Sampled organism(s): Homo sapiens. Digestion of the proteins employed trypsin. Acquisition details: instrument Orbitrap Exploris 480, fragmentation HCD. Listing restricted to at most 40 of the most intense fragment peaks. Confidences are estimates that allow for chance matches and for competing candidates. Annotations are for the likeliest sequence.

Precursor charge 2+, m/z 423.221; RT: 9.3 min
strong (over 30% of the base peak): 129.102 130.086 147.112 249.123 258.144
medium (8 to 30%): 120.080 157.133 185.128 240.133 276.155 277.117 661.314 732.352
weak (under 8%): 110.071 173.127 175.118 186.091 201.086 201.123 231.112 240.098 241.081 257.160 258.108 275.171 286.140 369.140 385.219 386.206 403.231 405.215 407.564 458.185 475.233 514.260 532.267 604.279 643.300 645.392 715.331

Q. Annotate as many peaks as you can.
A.
147.112 → y1
275.171 → y2
403.231 → y3
532.267 → y4
661.314 → y5
732.352 → y6
185.128 → b2
129.102 → y1-18
130.086 → y1-17
257.160 → y2-18
258.144 → y2-17
385.219 → y3-18
386.206 → y3-17
514.260 → y4-18
643.300 → y5-18
715.331 → y6-17
157.133 → a2
201.086 → int. AE
240.098 → int. EQ-18
258.108 → int. EQ
458.185 → int. AEEQ

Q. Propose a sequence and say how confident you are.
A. LAEEQQK
Probability correct: 99%

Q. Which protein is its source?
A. Nucleolar transcription factor 1 (UBTF, P17480), residues 618 to 624.

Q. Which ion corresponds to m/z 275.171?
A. Assignment for m/z 275.171: y2, i.e. the last 2 residues (QK), charge 1+.

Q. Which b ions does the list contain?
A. b2.

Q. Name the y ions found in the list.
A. y1, y2, y3, y4, y5 and y6.